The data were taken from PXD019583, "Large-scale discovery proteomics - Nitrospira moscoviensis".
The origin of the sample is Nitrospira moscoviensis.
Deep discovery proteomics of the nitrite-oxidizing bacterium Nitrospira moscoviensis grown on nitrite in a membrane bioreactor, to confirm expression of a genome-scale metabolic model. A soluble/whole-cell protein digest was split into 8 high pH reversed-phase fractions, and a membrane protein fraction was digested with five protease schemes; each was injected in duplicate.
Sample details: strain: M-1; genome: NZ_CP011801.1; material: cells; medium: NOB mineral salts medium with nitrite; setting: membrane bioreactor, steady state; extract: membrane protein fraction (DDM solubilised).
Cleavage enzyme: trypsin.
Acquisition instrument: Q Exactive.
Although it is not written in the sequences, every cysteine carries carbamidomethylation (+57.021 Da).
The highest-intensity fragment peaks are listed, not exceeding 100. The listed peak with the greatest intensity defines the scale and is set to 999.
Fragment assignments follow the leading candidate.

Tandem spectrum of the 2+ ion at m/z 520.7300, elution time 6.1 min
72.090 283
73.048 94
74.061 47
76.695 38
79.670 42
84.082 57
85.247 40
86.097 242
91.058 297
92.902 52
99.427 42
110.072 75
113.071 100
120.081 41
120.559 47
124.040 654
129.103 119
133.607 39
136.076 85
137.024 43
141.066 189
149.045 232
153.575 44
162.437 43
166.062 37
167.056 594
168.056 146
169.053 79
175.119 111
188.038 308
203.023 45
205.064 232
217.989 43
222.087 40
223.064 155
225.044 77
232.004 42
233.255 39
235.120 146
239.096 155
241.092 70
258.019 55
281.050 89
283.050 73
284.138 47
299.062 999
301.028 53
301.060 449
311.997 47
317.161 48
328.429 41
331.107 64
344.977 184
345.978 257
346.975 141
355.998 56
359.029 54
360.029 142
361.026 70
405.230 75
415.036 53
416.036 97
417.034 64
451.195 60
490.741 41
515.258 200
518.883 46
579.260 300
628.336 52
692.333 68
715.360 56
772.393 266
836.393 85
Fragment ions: y1 175.12, y3 451.20, y5 579.26, y6 692.33, y8 836.39, b2 205.06, y5-CH4SO 515.26, y8-CH4SO 772.39, b2-CH4SO 141.07, b4-H2O 331.11, immonium L/I 86.10
Likeliest peptide: GM[+15.9949]GSIGAM[+15.9949]ER
How sure: 90%
Other candidates: n/a
Chemical formula: C39H69N13O16S2 | Calculated monoisotopic mass: 1039.4427 Da | Matched intensity: 19% | Cleavages seen: 5 of 9 | Residues the ladder does not order: G1-M2, G3-S4, G6-A7, M8-E9